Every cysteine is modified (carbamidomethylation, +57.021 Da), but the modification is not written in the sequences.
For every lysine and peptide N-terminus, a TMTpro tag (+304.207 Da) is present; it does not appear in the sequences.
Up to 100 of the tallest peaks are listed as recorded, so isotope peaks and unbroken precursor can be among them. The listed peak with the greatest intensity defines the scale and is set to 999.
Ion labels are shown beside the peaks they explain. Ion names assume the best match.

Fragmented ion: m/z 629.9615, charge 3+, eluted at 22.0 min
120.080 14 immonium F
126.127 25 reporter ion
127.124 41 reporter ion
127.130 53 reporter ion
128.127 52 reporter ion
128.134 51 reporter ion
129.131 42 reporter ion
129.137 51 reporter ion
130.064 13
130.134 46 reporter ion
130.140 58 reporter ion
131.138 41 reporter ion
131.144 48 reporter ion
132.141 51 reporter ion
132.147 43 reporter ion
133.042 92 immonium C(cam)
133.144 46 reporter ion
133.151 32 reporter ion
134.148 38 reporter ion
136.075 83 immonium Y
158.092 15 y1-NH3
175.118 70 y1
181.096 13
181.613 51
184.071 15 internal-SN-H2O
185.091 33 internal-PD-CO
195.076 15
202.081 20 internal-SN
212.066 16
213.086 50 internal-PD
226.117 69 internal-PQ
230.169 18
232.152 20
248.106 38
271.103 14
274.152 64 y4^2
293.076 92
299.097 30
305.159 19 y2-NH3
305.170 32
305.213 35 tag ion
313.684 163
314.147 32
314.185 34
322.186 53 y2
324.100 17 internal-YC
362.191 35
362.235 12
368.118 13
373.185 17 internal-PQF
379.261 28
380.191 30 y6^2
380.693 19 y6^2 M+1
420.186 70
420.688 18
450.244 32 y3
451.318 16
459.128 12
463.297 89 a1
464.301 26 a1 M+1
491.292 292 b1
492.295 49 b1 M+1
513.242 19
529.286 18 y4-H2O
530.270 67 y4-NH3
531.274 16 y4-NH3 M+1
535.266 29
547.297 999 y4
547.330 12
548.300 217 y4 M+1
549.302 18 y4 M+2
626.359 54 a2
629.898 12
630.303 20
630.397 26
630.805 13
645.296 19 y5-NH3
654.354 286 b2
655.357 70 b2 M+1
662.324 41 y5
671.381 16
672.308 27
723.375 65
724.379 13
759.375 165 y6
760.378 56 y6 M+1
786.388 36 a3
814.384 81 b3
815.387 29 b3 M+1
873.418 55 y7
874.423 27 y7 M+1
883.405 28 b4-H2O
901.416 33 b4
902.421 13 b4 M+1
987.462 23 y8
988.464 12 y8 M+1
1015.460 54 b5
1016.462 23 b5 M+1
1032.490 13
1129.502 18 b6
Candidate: WYCSNNPDPQFR
Reliability: secure
Close rivals: none
Formula: C78[13C]7H119N21[15N]2O24S
Monoisotopic mass: 1886.8695 Da
Error: -3.6 ppm
Explained intensity: 81%
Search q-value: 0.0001
Neutral mass: 1886.863 Da

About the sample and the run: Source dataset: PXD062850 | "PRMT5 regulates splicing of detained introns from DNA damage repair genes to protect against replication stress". The biological material was derived from Homo sapiens. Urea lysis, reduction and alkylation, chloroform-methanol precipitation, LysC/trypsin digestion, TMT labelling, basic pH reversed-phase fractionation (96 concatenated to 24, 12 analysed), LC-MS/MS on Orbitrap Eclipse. Experimental condition: material: Merkel cell carcinoma cells. Proteolysis was carried out with trypsin. Setup: Orbitrap Eclipse, HCD.